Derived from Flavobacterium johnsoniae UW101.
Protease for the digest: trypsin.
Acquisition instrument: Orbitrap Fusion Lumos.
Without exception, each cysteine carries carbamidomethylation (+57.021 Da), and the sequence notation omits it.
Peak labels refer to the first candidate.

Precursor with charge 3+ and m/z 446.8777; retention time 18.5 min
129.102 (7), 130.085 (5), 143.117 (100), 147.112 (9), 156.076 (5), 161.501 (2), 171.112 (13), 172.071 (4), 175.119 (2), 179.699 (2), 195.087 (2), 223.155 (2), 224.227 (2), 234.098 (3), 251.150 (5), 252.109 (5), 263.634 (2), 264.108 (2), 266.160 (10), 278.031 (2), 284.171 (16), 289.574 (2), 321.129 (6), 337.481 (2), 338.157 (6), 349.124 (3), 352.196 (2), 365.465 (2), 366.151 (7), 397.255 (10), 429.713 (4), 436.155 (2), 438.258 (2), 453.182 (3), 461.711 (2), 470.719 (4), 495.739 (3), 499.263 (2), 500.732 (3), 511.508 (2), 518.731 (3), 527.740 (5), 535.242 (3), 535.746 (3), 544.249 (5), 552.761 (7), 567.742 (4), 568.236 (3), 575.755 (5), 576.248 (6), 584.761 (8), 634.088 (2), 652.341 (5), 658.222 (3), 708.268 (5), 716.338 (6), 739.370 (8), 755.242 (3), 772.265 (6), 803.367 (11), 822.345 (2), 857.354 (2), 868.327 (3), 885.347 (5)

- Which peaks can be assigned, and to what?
  129.102 y1-18, 130.085 y1-17, 143.117 a2, 147.112 y1, 171.112 b2, 172.071 int. NG, 195.087 int. GH, 223.155 int. IH-28, 251.150 int. IH, 252.109 int. GGH, 266.160 y2-18, 284.171 y2, 366.151 int. NGGH, 397.255 y3, 461.711 y8-18^2+, 470.719 y8^2+, 495.739 y10-64^2+, 518.731 y10-18^2+, 527.740 y10^2+, 552.761 y11-64^2+, 575.755 y11-18^2+, 576.248 y11-17^2+, 584.761 y11^2+, 652.341 y6-64, 716.338 y6, 739.370 y7-64, 803.367 y7

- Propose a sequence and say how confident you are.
  GLNGGHSGM[+15.9949]DIHK
Confidence: 99%

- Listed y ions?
  y1, y2, y3, y6, y7, y8, y10 and y11.

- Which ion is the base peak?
  Assignment for m/z 143.117: a2, i.e. the first 2 residues (GL), charge 1+, minus CO.

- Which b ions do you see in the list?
  b2.

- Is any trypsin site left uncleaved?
  None.